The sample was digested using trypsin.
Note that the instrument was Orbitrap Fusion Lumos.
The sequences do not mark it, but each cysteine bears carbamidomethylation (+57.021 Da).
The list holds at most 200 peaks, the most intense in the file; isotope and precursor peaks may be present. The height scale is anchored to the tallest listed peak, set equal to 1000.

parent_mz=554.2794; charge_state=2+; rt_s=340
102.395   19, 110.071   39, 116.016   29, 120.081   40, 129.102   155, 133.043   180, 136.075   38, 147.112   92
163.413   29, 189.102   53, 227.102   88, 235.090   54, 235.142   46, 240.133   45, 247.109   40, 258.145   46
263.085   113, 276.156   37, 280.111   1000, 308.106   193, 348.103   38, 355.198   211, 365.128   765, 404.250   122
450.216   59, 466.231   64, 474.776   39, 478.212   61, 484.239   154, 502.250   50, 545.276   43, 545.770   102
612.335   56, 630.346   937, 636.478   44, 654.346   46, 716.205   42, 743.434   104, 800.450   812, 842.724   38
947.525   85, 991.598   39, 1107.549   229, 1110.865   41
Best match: CFGLPEKEK
Probability: 99%
Modifications: only the fixed ones; Backbone bonds with an ion: 7 of 8
Annotated peaks: 120.081: immonium F; 129.102: y(1)-H2O; 133.043: a(1); 147.112: y(1); 227.102: int(PE); 258.145: y(2)-H2O; 276.156: y(2); 280.111: a(2); 308.106: b(2); 355.198: int(PEK); 365.128: b(3); 404.250: y(3); 450.216: a(4); 478.212: b(4); 484.239: int(PEKE); 545.276: p-H2O^2; 545.770: p-NH3^2; 612.335: y(5)-H2O; 630.346: y(5); 743.434: y(6); 800.450: y(7); 947.525: y(8); 1107.549: p